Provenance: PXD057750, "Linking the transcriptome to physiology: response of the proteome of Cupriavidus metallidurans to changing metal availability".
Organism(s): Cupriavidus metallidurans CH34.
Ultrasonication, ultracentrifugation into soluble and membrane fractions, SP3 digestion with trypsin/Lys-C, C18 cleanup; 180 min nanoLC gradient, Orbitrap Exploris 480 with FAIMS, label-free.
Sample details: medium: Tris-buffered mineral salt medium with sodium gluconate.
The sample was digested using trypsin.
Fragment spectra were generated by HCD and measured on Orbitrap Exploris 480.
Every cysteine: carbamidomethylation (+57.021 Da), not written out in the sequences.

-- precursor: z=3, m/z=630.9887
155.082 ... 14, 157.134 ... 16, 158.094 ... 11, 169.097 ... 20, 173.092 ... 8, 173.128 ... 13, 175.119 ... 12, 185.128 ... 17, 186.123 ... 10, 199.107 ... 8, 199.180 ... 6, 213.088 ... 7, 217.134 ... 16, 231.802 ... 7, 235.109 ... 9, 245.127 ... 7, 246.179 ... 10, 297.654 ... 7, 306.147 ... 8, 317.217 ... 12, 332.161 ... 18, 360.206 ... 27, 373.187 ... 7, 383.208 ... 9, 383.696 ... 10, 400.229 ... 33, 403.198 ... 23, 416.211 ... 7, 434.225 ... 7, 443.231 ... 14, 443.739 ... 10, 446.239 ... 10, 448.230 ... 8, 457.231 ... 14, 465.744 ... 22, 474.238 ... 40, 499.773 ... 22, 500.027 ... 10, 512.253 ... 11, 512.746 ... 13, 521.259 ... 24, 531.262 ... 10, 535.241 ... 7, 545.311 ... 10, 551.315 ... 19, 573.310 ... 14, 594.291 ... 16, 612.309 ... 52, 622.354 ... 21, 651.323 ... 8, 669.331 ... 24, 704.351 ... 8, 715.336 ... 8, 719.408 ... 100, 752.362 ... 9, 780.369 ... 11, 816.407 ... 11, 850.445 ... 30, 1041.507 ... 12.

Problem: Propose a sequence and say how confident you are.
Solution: {"KRDPN[Deamidated]GPFQMPAYAAVK": "high, 98%"}

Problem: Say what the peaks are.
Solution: 155.082 GP internal | 169.097 PA internal | 213.088 DP internal | 217.134 PF-CO internal | 235.109 AY internal | 245.127 PF internal | 246.179 y2 | 297.654 b5-H2O(2+) | 317.217 y3 | 332.161 PAY internal | 360.206 y7(2+) | 373.187 PFQ internal | 383.208 b3-NH3 | 383.696 b7(2+) | 400.229 b3 | 403.198 PAYA internal | 448.230 b8-H2O(2+) | 457.231 b8(2+) | 512.253 b9-H2O(2+) | 512.746 b9-NH3(2+) | 521.259 b9(2+) | 551.315 y5 | 594.291 b5-H2O | 612.309 b5 | 622.354 y6 | 651.323 b6-H2O | 669.331 b6 | 719.408 y7 | 752.362 b13(2+) | 850.445 y8 | 1041.507 b9

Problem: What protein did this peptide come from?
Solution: Leucine/isoleucine/valine transporter subunit, periplasmic-binding component of ABC superfamily (livK1, Q1LKG9), residues 298 to 314.

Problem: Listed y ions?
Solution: y2, y3, y5, y6, y7 and y8.

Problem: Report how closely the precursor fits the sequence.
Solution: Expected m/z 630.9892; deviation -0.8 ppm.